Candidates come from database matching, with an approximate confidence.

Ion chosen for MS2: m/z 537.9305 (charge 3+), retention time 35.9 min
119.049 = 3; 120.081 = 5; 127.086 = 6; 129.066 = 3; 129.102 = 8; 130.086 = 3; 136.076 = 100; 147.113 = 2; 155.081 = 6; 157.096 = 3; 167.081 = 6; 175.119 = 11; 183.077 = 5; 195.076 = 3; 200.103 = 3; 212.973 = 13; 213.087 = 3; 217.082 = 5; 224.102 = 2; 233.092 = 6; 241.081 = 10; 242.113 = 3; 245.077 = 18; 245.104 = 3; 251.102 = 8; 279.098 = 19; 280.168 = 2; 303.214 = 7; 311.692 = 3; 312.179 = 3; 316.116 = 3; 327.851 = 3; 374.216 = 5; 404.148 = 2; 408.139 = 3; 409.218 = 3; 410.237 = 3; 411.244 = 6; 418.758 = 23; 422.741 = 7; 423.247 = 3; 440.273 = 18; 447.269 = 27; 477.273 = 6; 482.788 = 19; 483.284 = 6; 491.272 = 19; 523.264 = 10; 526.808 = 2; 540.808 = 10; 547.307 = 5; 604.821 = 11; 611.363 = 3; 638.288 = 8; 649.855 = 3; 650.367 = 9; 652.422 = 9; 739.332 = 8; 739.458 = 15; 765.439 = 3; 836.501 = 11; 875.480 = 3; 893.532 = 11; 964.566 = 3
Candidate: [Gln->pyro-Glu]-QEYDEAGPSIVHRK [99%]
Elemental formula: C70H106N20O24
Precursor error: +0.5 ppm
Explained intensity: 66%
Backbone bonds with an ion: 11 of 13
Explained peaks: 147.113 y(1), 303.214 y(2), 440.273 y(3), 652.422 y(5), 739.458 y(6), 836.501 y(7), 418.758 y(7)^2, 893.532 y(8), 447.269 y(8)^2, 964.566 y(9), 482.788 y(9)^2, 547.307 y(10)^2, 604.821 y(11)^2, 241.081 b(2), 404.148 b(3), 129.102 y(1)-18, 130.086 y(1)-17, 423.247 y(3)-17, 213.087 a(2), 127.086 int(GP-28), 129.066 int(AG), 155.081 int(GP), 217.082 int(DE-28), 224.102 int(GPS-18), 242.113 int(GPS), 245.077 int(DE), 251.102 int(YD-28), 279.098 int(YD), 316.116 int(DEA), 408.139 int(EYD), 136.076 immonium Y

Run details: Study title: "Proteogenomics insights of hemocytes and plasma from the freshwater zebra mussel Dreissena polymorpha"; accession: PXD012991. Taxon: Dreissena polymorpha. enzyme=trypsin. The spectra were recorded on Q Exactive.